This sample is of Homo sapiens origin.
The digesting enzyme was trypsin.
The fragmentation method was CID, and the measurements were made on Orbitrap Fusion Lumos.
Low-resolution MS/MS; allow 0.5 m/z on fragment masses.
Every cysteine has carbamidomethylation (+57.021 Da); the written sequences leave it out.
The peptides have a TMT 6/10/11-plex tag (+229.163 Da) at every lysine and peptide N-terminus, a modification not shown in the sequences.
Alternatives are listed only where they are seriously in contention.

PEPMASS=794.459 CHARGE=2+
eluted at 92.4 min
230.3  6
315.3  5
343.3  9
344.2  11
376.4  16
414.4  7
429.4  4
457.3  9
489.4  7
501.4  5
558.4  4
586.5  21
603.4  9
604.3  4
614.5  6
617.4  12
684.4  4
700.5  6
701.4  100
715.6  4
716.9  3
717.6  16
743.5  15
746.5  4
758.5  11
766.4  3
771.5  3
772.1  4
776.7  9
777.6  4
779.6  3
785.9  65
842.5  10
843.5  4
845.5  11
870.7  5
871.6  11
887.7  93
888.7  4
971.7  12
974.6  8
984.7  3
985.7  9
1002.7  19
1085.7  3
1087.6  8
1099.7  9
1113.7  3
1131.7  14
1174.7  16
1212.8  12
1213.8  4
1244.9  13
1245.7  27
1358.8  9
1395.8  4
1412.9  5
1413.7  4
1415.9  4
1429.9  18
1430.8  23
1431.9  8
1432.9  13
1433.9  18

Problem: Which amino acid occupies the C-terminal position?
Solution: The residue is lysine (K).

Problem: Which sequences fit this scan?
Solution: NLEDGINNLK (confidence 99%)

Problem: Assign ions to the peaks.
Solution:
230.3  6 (none)
315.3  5 (none)
343.3  9 (none)
344.2  11 (b1)
376.4  16 (y1)
414.4  7 (none)
429.4  4 (a2)
457.3  9 (b2)
489.4  7 (y2)
501.4  5 (none)
558.4  4 (a3)
586.5  21 (b3)
603.4  9 (y3)
604.3  4 (y3 13C)
614.5  6 (none)
617.4  12 (none)
684.4  4 (b4-NH3)
700.5  6 (y4-NH3)
701.4  100 (b4)
715.6  4 (none)
716.9  3 (none)
717.6  16 (y4)
743.5  15 (none)
746.5  4 (none)
758.5  11 (b5)
766.4  3 (none)
771.5  3 (none)
772.1  4 (none)
776.7  9 (none)
777.6  4 (none)
779.6  3 (none)
785.9  65 (p-H2O(2+))
842.5  10 (none)
843.5  4 (none)
845.5  11 (none)
870.7  5 (y6-NH3)
871.6  11 (b6)
887.7  93 (y6)
888.7  4 (y6 13C)
971.7  12 (none)
974.6  8 (none)
984.7  3 (y7-H2O)
985.7  9 (b7 or y7-NH3)
1002.7  19 (y7)
1085.7  3 (none)
1087.6  8 (none)
1099.7  9 (b8)
1113.7  3 (y8-H2O)
1131.7  14 (y8)
1174.7  16 (none)
1212.8  12 (b9)
1213.8  4 (b9 13C)
1244.9  13 (y9)
1245.7  27 (none)
1358.8  9 (none)
1395.8  4 (none)
1412.9  5 (none)
1413.7  4 (none)
1415.9  4 (none)
1429.9  18 (none)
1430.8  23 (none)
1431.9  8 (none)
1432.9  13 (none)
1433.9  18 (none)

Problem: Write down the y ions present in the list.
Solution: y1, y2, y3, y4, y6, y7, y8 and y9.